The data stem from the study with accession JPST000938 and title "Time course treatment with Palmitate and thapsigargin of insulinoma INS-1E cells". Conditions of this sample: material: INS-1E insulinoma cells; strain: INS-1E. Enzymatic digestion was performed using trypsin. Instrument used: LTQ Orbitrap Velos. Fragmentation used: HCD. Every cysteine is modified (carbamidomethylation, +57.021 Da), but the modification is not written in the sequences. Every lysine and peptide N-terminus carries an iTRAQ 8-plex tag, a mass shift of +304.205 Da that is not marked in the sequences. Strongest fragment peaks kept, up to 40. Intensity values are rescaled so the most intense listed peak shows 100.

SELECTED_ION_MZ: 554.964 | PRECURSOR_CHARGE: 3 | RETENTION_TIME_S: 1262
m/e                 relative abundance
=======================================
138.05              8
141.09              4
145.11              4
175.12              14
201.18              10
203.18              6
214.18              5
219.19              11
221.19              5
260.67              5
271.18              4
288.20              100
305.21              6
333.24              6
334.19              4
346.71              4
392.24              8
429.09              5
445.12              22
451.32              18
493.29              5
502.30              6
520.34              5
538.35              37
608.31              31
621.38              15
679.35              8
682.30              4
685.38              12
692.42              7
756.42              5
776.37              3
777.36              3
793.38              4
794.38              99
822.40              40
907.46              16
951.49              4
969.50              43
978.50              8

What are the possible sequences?
STDADLAM[Oxidation]SK (confidence 99%)

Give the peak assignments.
y2-H2O^2+ at 260.67, cleaved tag at 305.21, y3-H2O^2+ at 334.19, b1 at 392.24, y1 at 451.32, b2 at 493.29, y2-H2O at 520.34, y2 at 538.35, b3 at 608.31, y3-CH4SO at 621.38, b4 at 679.35, y3 at 685.38, y4-CH4SO at 692.42, y4 at 756.42, b5-H2O at 776.37, b5-H2O M+1 at 777.36, b5 at 794.38, b6 at 907.46, b7 at 978.50

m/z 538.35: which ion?
m/z 538.35 is labelled y2, which refers to the last 2 residues (SK), charge 1+.

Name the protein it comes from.
Bridging integrator 3 (Bin3, Q68FW8, Rattus norvegicus), residues 48 to 57.

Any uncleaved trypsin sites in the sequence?
Zero missed sites.